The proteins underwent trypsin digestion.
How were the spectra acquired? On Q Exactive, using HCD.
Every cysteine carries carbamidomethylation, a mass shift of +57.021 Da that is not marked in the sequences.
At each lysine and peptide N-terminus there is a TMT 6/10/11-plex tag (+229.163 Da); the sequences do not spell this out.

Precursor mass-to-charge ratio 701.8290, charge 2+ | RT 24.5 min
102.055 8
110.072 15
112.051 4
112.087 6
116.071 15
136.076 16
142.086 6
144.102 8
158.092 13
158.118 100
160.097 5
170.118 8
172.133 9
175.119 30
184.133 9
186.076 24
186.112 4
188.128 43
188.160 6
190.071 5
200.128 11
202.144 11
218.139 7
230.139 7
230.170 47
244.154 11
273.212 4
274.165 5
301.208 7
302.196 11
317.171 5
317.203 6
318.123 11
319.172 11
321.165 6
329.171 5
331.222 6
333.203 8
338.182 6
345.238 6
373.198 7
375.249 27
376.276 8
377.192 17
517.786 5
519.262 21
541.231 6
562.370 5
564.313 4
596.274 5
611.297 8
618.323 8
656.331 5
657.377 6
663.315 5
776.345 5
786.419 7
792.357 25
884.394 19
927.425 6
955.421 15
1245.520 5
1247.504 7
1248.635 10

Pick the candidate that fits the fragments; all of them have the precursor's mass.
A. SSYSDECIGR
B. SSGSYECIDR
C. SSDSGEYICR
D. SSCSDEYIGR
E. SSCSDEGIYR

Answer: C
Matched ions (b and y): 2 for A, 2 for B, 8 for C, 3 for D and 4 for E.

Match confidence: firm, 99%
Interpreted peaks: 102.055 imm. E, 112.087 imm. R-NH3, 136.076 imm. Y, 158.092 y1-NH3, 175.119 y1, 230.170 cleaved tag, 317.203 b1, 318.123 y2-NH3, 519.262 b3, 611.297 y4, 663.315 b5, 792.357 b6, 884.394 y7, 927.425 a7, 955.421 b7